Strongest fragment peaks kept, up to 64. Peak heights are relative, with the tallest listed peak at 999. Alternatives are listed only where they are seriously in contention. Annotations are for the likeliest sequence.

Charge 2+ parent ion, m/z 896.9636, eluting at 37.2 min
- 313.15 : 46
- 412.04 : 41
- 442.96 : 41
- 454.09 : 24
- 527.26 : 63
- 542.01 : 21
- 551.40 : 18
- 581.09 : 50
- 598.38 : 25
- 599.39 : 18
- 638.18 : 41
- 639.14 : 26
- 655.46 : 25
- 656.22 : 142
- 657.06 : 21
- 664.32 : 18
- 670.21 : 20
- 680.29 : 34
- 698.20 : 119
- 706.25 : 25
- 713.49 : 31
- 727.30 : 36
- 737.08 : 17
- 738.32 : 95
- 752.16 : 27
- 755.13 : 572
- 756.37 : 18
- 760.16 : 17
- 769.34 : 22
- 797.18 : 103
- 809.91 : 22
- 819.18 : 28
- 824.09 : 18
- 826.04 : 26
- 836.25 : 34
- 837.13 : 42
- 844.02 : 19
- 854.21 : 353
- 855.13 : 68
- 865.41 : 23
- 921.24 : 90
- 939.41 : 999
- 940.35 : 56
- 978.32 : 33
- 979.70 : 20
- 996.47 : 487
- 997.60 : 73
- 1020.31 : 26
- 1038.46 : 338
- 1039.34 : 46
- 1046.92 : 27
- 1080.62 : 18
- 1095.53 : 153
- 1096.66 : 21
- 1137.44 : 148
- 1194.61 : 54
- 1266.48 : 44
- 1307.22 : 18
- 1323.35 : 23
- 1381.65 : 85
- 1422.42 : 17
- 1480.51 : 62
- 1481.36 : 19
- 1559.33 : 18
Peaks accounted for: {"y5+": 598.38, "y6+": 713.49, "y8+": 939.41, "y9+": 1038.46, "y10+": 1137.44, "y11+": 1266.48, "y12+": 1381.65, "y13+": 1480.51, "b3+": 313.15, "b4+": 412.04, "b5+": 527.26, "b6+": 656.22, "b7+": 755.13, "b8+": 854.21, "b12+": 1323.35, "y5-NH3+": 581.09, "y8-H2O+": 921.24, "y9-H2O+": 1020.31, "b6-H2O+": 638.18, "b7-NH3+": 738.32, "b8-H2O+": 836.25, "a7+": 727.30, "b6+ 13C": 657.06, "b8+ 13C": 855.13, "y8+ 13C": 940.35, "y9+ 13C": 1039.34, "y13+ 13C": 1481.36}
What it could be: {"[Carbamidomethyl]-VGVVDEVVPEDQVHSK": "moderate"}
Measured neutral mass: 1791.913 Da

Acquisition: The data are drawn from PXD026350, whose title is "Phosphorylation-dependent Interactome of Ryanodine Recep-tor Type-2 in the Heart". Species sampled: Mus musculus. Digestion of the proteins employed trypsin. Acquisition: CID on LTQ Orbitrap Discovery. Expect fragment mass errors of up to 0.5 m/z.